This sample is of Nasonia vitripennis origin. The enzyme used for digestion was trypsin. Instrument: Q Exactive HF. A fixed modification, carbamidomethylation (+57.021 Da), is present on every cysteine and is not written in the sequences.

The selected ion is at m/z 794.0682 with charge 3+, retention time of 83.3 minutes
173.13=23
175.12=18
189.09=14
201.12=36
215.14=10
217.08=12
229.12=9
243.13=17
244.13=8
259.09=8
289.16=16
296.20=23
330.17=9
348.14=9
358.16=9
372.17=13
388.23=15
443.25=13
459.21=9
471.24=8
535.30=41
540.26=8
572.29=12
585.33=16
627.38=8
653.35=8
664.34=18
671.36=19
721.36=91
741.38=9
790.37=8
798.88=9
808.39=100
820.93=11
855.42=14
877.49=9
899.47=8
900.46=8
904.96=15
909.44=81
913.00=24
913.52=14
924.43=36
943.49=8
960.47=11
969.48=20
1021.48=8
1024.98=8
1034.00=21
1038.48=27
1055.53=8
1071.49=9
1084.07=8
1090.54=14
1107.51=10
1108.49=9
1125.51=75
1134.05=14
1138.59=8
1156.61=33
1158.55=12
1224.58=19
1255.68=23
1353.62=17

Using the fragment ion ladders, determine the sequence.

Precursor (3+) at m/z 794.0682: neutral mass 2379.183 Da.

From a start of water plus a proton (19.018), the y ions read from the C-terminal end:
y1 175.12: +156.10 = R
y2 289.16: +114.04 = N
y3 388.23: +99.07 = V
y4 535.30: +147.07 = F
y5 664.34: +129.04 = E
y6 721.36: +57.02 = G
y7 808.39: +87.03 = S
y8 909.44: +101.05 = T
y9 1038.48: +129.04 = E
y10 1125.51: +87.03 = S
y11 1224.58: +99.07 = V
y12 1353.62: +129.04 = E
The gap from the last y ion to the whole peptide (MH+) is 1026.57, which corresponds to an unassigned stretch

We read the b series from the N-terminus, starting from a proton (1.007):
b2 201.12: +200.11 = a gap, perhaps L/I + S, or T + V
b4 443.25: +242.13 = a gap, perhaps E + L/I, or K + N
b5 572.29: +129.04 = E
b6 671.36: +99.07 = V
b8 899.47: +228.11 = a gap, perhaps D + L/I, or E + V, or M + P
b10 1156.61: +257.14 = a gap, perhaps E + K, or R + T
b11 1255.68: +99.07 = V

Across the two ladders, b 899.47 to the complement of y 1353.62: 128.11 = K

Partial sequence: (200.11 Da)(242.13 Da)EV(228.11 Da)KEVSETSGEFVNR.

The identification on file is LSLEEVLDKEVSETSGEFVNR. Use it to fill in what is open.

LS accounts for the 200.11 gap (calc. 200.116).
LE accounts for the 242.13 gap (calc. 242.127).
LD accounts for the 228.11 gap (calc. 228.111).
Calculated mass 2379.181 Da; observed 2379.183 Da.

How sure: 99%
Annotated peaks:
175.12 y1
289.16 y2
388.23 y3
535.30 y4
664.34 y5
721.36 y6
808.39 y7
909.44 y8
1038.48 y9
1125.51 y10
1224.58 y11
1353.62 y12
798.88 y14²⁺
855.42 y15²⁺
904.96 y16²⁺
969.48 y17²⁺
1034.00 y18²⁺
1090.54 y19²⁺
1134.05 y20²⁺
201.12 b2
443.25 b4
572.29 b5
671.36 b6
899.47 b8
1156.61 b10
1255.68 b11
1107.51 y10-H2O
1108.49 y10-NH3
960.47 y17-H2O²⁺
1024.98 y18-H2O²⁺
296.20 b3-H2O
653.35 b6-H2O
1138.59 b10-H2O
173.13 a2
189.09 int(TS)
215.14 int(LE-CO)
217.08 int(SE)
229.12 int(EV)
243.13 int(LE)
244.13 int(DK)
259.09 int(EE)
330.17 int(SLE)
358.16 int(EEV)
372.17 int(LEE)
459.21 int(SLEE)
471.24 int(LEEV)
900.46 b8 M+1